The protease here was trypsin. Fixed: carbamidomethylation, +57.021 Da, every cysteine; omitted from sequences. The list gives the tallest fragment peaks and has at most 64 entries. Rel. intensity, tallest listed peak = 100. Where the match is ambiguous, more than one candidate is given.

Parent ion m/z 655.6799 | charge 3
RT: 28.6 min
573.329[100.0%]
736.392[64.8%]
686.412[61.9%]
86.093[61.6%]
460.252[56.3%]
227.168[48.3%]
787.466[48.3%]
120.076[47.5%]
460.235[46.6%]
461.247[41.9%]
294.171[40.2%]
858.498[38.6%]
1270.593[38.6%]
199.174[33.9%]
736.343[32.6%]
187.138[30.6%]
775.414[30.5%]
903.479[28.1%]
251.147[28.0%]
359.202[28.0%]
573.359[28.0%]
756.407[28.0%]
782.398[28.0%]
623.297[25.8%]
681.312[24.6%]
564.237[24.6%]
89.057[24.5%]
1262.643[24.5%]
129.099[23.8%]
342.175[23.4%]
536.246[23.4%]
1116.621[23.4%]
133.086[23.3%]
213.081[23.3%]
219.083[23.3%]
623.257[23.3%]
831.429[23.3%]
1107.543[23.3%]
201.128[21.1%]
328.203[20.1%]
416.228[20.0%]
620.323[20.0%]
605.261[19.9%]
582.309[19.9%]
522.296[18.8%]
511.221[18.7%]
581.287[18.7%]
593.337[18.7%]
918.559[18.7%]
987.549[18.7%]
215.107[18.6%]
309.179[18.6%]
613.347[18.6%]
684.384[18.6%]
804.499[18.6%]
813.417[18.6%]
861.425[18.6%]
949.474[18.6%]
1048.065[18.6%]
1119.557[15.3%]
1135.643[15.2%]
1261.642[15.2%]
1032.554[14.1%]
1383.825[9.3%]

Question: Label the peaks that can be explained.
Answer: L/I immonium 86.093, y3-NH3 342.175, y3 359.202, y4 460.252, y5 573.329, b6 613.347, b7 684.384, y6 686.412, y7 787.466, b8-H2O 813.417, b8 831.429, y8 858.498, y16-NH3 2+ 861.425, y9 987.549, b10 1107.543, y10-H2O 1116.621

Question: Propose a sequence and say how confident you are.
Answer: LIADSIAM(ox)FEATLITPSR (prob. 99%)